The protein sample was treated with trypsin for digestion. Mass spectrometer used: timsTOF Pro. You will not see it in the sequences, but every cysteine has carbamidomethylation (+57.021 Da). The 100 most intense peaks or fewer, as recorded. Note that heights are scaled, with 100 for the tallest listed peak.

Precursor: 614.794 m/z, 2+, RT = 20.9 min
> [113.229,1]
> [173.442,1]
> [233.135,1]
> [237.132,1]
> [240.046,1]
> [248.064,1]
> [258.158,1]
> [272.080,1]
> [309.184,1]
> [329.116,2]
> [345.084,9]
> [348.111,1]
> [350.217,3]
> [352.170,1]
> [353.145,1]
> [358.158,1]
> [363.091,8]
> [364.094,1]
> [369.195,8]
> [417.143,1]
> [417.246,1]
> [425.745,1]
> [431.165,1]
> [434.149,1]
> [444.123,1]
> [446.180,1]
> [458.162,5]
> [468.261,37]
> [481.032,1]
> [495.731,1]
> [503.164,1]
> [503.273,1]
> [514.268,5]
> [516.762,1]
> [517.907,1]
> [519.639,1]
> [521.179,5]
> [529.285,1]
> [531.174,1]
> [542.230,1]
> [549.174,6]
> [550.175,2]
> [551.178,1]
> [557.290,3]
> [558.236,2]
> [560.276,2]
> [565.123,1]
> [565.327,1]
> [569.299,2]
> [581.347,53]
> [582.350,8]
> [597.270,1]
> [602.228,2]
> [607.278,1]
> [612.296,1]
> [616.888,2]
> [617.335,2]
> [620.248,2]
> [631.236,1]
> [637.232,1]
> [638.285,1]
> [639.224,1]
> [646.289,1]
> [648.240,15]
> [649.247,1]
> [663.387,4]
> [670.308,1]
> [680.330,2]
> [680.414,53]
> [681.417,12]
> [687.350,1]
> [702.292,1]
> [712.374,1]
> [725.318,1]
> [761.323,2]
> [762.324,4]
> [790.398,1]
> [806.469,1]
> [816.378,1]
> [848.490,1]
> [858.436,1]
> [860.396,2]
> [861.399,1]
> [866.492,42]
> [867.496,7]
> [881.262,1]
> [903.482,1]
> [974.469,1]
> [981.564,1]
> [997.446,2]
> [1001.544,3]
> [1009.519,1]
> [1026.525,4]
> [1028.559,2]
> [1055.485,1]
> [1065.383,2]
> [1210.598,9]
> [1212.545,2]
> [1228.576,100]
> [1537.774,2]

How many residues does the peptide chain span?
10 amino acid residues.

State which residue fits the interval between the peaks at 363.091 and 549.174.
Peak-to-peak difference 186.083; matches tryptophan (W), residue mass 186.079.

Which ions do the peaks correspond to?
{"369.195": "y3", "468.261": "y4", "581.347": "y5", "680.414": "y6", "866.492": "y7", "1026.525": "y8", "557.290": "y9^2+", "363.091": "b3", "549.174": "b4", "648.240": "b5", "761.323": "b6", "860.396": "b7", "997.446": "b8", "352.170": "y3-NH3", "663.387": "y6-NH3", "345.084": "b3-H2O", "521.179": "a4", "620.248": "a5", "1228.576": "precursor", "237.132": "int. VH", "350.217": "int. IVH", "434.149": "int. SCW", "446.180": "int. CWV", "364.094": "b3 13C", "550.175": "b4 13C", "551.178": "b4 13C2", "582.350": "y5 13C", "649.247": "b5 13C", "681.417": "y6 13C", "861.399": "b7 13C", "867.496": "y7 13C"}

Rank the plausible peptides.
#1 DSCWVIVHGR (confidence 0.99)

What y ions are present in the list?
y3, y4, y5, y6, y7, y8 and y9.

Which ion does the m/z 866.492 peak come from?
m/z 866.492 represents y7, namely the last 7 residues (WVIVHGR), charge 1+.

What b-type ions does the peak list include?
b3, b4, b5, b6, b7 and b8.